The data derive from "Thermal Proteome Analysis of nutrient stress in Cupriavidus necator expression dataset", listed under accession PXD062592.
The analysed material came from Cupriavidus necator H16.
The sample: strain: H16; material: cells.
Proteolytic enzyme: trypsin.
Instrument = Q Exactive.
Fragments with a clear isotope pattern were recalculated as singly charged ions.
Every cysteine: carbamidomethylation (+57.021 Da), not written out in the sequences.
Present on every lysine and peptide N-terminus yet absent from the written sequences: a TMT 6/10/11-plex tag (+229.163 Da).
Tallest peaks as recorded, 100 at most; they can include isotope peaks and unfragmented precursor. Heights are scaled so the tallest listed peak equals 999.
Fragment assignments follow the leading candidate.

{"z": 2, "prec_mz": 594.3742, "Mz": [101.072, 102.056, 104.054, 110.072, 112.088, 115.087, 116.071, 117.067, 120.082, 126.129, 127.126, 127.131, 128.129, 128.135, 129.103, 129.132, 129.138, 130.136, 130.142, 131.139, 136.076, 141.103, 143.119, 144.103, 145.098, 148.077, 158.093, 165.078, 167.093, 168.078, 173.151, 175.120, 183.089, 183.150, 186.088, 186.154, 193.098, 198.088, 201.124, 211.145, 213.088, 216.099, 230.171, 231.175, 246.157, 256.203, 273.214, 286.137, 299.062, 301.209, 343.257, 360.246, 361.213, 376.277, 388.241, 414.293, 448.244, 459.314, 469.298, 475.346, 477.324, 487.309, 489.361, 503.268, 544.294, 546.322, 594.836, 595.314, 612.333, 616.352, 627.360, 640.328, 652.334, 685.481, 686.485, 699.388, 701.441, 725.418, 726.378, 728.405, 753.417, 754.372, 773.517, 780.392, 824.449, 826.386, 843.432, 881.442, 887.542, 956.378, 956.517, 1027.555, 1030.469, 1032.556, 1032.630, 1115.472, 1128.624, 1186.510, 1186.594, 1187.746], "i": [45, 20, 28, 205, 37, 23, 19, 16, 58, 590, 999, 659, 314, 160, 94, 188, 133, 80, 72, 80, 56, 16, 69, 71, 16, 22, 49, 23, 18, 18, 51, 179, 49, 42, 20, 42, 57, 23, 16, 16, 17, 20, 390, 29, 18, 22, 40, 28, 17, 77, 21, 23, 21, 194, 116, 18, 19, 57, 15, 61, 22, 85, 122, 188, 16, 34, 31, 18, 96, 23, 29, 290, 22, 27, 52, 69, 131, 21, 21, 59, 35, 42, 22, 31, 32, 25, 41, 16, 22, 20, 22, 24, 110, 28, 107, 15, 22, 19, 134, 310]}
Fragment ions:
376.277 y1 +K
489.361 y2 +I
701.441 y4 +PD
887.542 y6 +SV
301.209 b1 +A
388.241 b2 +S
487.309 b3 +V
699.388 b5 +PD
469.298 b3-H2O
273.214 a1
360.246 a2
459.314 a3
1187.746 precursor
230.171 cleaved tag
126.129 tag reporter
127.126 tag reporter
127.131 tag reporter
128.129 tag reporter
128.135 tag reporter
129.132 tag reporter
129.138 tag reporter
130.136 tag reporter
130.142 tag reporter
131.139 tag reporter
231.175 cleaved tag 13C
Candidate: ASVPDIK
Confidence: very strong, 99%
Modified residues: only the fixed ones
Elemental formula: C48[13C]8H96N10[15N]2O15
Monoisotopic mass: 1186.7327 Da
Error: +0.9 ppm
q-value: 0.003
Organism: Cupriavidus necator
Precursor neutral mass: 1186.734 Da
Termini: one end was not made by the enzyme
Stretches of unproven order: P4-D5